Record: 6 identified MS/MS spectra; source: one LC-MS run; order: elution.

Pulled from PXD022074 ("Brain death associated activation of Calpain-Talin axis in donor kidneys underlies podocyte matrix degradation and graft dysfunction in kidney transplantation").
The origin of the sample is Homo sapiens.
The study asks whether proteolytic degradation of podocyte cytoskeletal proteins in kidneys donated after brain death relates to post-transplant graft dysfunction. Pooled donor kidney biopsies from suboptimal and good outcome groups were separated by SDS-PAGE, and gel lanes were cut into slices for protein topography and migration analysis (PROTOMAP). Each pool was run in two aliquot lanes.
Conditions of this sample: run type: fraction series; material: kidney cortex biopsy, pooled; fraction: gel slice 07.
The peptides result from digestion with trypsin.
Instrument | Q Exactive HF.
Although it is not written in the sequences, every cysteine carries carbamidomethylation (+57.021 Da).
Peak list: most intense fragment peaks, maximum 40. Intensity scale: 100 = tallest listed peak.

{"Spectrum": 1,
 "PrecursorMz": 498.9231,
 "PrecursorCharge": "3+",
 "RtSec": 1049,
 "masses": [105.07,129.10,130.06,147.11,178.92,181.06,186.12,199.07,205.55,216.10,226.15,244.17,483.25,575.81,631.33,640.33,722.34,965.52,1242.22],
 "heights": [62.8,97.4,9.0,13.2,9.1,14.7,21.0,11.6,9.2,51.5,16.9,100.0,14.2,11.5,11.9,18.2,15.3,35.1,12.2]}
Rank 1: SQEGKPKEHTEPK
Confidence: 0.90
Not ruled out: none
Mods: none | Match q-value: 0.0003
Assignments: 129.10 [y1-H2O], 147.11 [y1], 186.12 [int. GK], 199.07 [b2-NH3], 216.10 [b2], 226.15 [y2-H2O], 244.17 [y2], 483.25 [y8^2], 575.81 [y10^2], 631.33 [y11-H2O^2], 640.33 [y11^2], 722.34 [y6-H2O], 965.52 [y8]

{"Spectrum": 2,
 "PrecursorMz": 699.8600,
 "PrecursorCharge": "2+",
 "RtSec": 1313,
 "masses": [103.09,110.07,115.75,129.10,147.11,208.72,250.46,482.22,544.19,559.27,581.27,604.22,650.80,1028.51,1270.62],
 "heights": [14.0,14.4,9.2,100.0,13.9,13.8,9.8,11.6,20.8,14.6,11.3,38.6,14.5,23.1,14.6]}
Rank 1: KLEGGQQVGMHSK
Confidence: 0.90
Not ruled out: none
Mods: none | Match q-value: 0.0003
Assignments: 110.07 [imm. H], 129.10 [y1-H2O], 147.11 [y1], 559.27 [y5], 1028.51 [b10], 1270.62 [y12]

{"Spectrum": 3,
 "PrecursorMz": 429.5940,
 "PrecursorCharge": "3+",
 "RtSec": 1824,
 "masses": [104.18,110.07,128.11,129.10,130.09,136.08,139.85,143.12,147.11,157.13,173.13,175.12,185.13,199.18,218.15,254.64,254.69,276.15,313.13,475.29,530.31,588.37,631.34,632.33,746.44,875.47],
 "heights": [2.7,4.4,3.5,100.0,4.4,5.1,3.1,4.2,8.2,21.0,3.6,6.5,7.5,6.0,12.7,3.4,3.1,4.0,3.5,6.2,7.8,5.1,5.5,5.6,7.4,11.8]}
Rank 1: VKALESALKEAK
Confidence: 0.99
Not ruled out: none
Mods: none | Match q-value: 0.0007
Assignments: 129.10 [y1-H2O], 130.09 [y1-NH3], 147.11 [y1], 218.15 [y2], 475.29 [y4], 530.31 [y10^2], 588.37 [y5], 746.44 [y7], 875.47 [y8]

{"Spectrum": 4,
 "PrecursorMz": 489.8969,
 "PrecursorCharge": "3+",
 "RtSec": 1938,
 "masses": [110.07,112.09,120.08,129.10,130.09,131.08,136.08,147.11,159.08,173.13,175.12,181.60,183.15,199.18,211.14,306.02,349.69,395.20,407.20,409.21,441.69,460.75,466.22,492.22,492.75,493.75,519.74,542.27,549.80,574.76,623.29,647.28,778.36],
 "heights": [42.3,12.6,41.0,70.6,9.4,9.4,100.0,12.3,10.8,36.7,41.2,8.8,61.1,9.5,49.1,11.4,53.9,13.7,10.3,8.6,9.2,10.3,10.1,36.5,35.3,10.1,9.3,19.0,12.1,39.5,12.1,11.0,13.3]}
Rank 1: YRGDYDRFYGR
Confidence: 0.99
Not ruled out: none
Mods: none | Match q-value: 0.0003
Assignments: 112.09 [imm. R-NH3], 120.08 [imm. F], 136.08 [imm. Y], 175.12 [y1], 349.69 [y5^2], 395.20 [y3], 407.20 [y6^2], 492.22 [b4], 542.27 [y4], 574.76 [y9^2], 647.28 [b10^2]

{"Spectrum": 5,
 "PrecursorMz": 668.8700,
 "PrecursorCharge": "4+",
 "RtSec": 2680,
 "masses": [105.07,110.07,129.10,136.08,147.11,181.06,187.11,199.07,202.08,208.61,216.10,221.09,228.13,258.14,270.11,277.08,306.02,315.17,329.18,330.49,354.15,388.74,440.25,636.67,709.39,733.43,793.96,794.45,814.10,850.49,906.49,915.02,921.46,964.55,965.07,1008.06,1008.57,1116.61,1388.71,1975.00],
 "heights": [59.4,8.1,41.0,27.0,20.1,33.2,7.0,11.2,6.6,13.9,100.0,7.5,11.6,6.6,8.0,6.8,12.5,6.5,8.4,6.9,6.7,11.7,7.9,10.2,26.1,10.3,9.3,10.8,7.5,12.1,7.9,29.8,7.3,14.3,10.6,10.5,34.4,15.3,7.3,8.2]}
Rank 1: SQLNSQSVEITKLQTEKQELLQK
Confidence: 0.90
Not ruled out: none
Mods: none | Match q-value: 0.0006
Assignments: 129.10 [y1-H2O], 147.11 [y1], 199.07 [b2-NH3], 216.10 [b2], 258.14 [y2-NH3], 315.17 [int. LNS], 329.18 [b3], 793.96 [y13^2], 850.49 [y14^2], 906.49 [y15-NH3^2], 915.02 [y15^2], 964.55 [y16^2], 1008.06 [y17^2], 1116.61 [y9]

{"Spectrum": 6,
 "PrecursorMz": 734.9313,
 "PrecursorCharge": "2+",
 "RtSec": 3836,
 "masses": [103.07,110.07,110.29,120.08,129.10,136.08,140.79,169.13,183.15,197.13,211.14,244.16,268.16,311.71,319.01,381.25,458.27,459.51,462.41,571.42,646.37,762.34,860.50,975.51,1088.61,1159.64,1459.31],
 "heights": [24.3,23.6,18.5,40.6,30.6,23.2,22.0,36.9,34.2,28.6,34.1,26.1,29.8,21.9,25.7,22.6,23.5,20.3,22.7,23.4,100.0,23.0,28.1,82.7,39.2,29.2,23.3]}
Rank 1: IPVALDTIPVFQR
Confidence: 0.99
Not ruled out: none
Mods: none | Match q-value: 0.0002
Assignments: 120.08 [imm. F], 169.13 [int. PV-CO], 183.15 [a2], 197.13 [int. PV], 211.14 [b2], 268.16 [int. PVA], 381.25 [b4], 646.37 [y5], 860.50 [y7], 975.51 [y8], 1088.61 [y9], 1159.64 [y10]